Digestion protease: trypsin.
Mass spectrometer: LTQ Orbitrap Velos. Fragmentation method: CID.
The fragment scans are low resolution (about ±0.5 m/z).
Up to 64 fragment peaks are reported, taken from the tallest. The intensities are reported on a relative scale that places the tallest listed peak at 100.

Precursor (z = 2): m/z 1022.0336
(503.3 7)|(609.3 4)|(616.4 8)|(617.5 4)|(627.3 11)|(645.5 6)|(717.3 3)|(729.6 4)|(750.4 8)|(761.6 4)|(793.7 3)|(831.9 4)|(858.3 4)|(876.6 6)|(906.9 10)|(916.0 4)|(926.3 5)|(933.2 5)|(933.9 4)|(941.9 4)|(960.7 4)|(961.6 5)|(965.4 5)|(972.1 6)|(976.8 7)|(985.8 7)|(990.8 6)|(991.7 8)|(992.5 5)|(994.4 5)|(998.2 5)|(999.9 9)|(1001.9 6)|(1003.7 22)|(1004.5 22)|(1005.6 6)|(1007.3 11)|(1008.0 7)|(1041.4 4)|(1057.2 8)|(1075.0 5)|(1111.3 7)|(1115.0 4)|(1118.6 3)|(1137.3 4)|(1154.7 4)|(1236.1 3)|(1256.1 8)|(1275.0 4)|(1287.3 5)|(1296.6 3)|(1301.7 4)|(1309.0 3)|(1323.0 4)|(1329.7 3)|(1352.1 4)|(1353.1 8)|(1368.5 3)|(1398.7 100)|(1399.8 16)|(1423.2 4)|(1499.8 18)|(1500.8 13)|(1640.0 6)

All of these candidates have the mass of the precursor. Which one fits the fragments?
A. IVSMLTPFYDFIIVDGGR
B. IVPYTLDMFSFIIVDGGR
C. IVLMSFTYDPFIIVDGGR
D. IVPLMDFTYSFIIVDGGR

Best fit: A

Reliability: 0.99
Annotated peaks: y12 1398.7, y13 1499.8, y12 isotope 1399.8, y13 isotope 1500.8, b6-H2O 627.3, y16-H2O^2 906.9, y9 991.7, y6 616.4, y13^2 750.4, y5 503.3, b14 1640.0, y8 876.6, b6 645.5, y9 isotope 992.5, y16^2 916.0, y7 729.6, y10 1154.7, y11 1301.7